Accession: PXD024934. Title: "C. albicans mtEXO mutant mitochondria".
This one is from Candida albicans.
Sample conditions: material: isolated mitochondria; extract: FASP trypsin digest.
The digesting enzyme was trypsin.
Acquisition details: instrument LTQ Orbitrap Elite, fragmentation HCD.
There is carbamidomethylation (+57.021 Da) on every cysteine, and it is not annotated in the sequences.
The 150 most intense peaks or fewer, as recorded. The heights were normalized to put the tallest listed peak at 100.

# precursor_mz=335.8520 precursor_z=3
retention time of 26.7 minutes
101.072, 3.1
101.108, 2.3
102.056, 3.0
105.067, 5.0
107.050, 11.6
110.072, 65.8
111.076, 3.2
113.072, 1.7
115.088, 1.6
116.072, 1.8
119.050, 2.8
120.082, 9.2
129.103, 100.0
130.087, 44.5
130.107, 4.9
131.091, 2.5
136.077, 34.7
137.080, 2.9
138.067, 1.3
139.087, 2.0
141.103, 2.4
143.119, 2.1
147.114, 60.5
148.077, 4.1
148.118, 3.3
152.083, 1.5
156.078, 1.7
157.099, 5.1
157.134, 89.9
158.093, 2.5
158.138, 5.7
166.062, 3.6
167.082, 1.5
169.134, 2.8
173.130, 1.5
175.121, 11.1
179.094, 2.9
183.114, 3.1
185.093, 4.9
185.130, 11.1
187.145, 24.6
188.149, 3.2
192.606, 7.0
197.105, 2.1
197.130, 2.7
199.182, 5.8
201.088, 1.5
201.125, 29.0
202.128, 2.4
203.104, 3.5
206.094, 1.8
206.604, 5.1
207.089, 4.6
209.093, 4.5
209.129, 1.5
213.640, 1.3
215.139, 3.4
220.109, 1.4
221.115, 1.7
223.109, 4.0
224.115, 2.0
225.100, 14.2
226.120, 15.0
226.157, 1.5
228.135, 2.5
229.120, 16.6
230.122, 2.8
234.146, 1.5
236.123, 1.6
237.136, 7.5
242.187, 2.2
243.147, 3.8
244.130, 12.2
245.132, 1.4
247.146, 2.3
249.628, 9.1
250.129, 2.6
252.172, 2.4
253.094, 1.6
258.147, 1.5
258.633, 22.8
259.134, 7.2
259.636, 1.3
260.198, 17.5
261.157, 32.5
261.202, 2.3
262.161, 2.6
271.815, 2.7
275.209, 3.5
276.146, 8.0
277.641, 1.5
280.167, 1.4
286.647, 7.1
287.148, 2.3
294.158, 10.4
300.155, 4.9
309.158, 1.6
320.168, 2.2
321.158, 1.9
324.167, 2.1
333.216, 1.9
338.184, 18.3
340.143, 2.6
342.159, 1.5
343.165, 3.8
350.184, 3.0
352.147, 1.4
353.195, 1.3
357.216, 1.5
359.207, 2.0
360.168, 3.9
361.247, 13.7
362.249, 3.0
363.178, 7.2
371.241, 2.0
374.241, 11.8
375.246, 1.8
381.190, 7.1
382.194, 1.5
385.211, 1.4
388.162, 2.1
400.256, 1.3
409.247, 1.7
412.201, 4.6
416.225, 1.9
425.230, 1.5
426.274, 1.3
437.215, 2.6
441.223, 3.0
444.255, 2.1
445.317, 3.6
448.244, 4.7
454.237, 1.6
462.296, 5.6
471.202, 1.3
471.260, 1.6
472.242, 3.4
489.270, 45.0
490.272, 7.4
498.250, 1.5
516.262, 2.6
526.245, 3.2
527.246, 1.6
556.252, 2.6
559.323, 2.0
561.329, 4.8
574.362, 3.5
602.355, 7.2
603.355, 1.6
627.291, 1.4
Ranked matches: {"GVHSYTTLK": 0.99}
Modifications: none
Precursor error: +5.0 ppm
Bonds covered: 7 of 8
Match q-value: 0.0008
Observed mass: 1004.534 Da
Annotation: 101.108 [immonium K], 110.072 [immonium H], 111.076 [immonium H iso1], 129.103 [a2], 130.087 [y1-NH3], 130.107 [a2 iso1], 131.091 [y1-NH3 iso1], 136.077 [immonium Y], 137.080 [immonium Y iso1], 139.087 [b2-H2O], 147.114 [y1], 148.118 [y1 iso1], 157.099 [b2], 242.187 [y2-H2O], 260.198 [y2], 261.202 [y2 iso1], 276.146 [b3-H2O], 294.158 [b3], 324.167 [int(VHS)], 353.195 [a4], 361.247 [y3], 362.249 [y3 iso1], 363.178 [b4-H2O], 381.190 [b4], 382.194 [b4 iso1], 388.162 [int(HSY)], 416.225 [y7-H2O++], 425.230 [y7++], 462.296 [y4], 526.245 [b5-H2O], 527.246 [b5-H2O iso1], 627.291 [b6-H2O]